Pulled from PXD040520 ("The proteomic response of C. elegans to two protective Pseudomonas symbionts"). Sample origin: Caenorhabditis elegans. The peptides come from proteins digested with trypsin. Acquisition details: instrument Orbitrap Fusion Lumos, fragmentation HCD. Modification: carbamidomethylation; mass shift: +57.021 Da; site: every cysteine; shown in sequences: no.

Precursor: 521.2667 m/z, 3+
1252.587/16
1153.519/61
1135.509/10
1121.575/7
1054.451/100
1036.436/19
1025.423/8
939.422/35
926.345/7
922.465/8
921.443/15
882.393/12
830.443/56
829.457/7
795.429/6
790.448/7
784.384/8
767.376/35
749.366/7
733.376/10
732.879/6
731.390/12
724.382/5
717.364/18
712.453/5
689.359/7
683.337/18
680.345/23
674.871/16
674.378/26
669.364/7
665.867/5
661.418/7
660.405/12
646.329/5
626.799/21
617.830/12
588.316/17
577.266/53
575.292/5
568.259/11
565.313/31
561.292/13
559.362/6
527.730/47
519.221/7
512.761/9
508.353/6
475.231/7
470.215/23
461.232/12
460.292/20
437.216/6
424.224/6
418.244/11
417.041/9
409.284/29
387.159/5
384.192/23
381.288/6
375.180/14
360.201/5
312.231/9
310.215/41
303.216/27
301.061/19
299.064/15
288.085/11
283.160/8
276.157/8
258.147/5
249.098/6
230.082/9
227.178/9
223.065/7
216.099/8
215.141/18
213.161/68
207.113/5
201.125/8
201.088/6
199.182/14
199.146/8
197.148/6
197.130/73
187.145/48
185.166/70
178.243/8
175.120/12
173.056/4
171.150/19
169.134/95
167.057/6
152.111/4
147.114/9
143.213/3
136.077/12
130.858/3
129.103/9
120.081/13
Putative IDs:
  PVIVVN(deam)GDSDFDRK [almost certain]
Modified residues: deamidation on N6; Theoretical neutral mass: 1560.7784 Da; Error: -0.1 ppm; Intensity explained: 64%; Bonds covered: 13 of 13; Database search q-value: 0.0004; Protein match: Thioredoxin domain-containing protein (CELE_Y55F3AR.2, Q9N357); Position in protein: 2-15; Species: Caenorhabditis elegans; Neutral mass: 1560.778 Da
Labelled peaks: F immonium (120.08), y1-18 (129.10), y1 (147.11), y2^2 (152.11), a2 (169.13), VV-28 internal (171.15), N(deam)G internal (173.06), VI-28 internal (185.17), b2 (197.13), VV internal (199.15), VI internal (213.16), y4^2 (283.16), N(deam)GD internal (288.09), y2 (303.22), b3 (310.22), VIV internal (312.23), a4 (381.29), y6^2 (384.19), b4 (409.28), y3 (418.24), y8^2 (470.22), b5 (508.35), y9-17^2 (519.22), y9^2 (527.73), y4 (565.31), y10-18^2 (568.26), y10^2 (577.27), y11^2 (626.80), y5 (680.35), y12^2 (683.34), y13^2 (732.88), y13^2 isotope (733.38), y6-18 (749.37), y6 (767.38), b8 (795.43), y7 (882.39), y8 (939.42), y9-18 (1036.44), y9 (1054.45), y10-18 (1135.51), y10 (1153.52), y11 (1252.59)